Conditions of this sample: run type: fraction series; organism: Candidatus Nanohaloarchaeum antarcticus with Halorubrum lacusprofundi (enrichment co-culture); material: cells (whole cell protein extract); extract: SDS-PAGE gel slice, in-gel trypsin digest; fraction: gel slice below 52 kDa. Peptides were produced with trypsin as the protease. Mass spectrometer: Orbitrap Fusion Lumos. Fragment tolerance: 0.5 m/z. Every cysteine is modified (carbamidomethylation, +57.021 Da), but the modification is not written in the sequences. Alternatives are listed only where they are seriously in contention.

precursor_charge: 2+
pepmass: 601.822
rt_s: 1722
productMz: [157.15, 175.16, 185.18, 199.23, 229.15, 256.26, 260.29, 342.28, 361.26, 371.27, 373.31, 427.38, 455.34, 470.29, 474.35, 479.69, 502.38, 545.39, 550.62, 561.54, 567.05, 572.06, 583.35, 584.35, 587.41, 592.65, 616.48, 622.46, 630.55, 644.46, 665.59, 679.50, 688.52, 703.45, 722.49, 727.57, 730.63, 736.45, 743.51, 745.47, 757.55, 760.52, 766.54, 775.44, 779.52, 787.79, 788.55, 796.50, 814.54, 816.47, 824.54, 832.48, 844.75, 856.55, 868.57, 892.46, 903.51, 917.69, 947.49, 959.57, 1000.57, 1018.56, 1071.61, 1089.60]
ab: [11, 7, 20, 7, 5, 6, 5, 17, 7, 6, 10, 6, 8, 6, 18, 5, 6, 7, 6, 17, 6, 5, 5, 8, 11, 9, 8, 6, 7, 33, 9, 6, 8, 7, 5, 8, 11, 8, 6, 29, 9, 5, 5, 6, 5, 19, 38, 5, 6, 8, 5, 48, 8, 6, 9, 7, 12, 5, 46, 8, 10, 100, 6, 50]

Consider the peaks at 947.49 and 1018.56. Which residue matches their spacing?
The difference is 71.07, which corresponds to alanine (A), residue mass 71.04.

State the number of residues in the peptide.
12 residues long.

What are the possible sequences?
IAADSTGILADR
Match confidence: secure, 99%

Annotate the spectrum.
175.16: y1, 361.26: y3, 474.35: y4, 587.41: y5, 644.46: y6, 745.47: y7, 373.31: y7++, 832.48: y8, 947.49: y9, 1018.56: y10, 1089.60: y11, 545.39: y11++, 185.18: b2, 256.26: b3, 371.27: b4, 616.48: b7, 1071.61: y11-H2O, 824.54: b9-H2O, 157.15: a2 or y1-H2O, 1000.57: y10-H2O or a11, 592.65: precursor-H2O++

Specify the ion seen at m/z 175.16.
m/z 175.16: y1, the last residue (R), charge 1+.

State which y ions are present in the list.
y1, y3, y4, y5, y6, y7, y8, y9, y10 and y11.

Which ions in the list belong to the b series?
b2, b3, b4 and b7.

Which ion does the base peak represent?
Assignment for m/z 1018.56: y10, i.e. the last 10 residues (ADSTGILADR), charge 1+.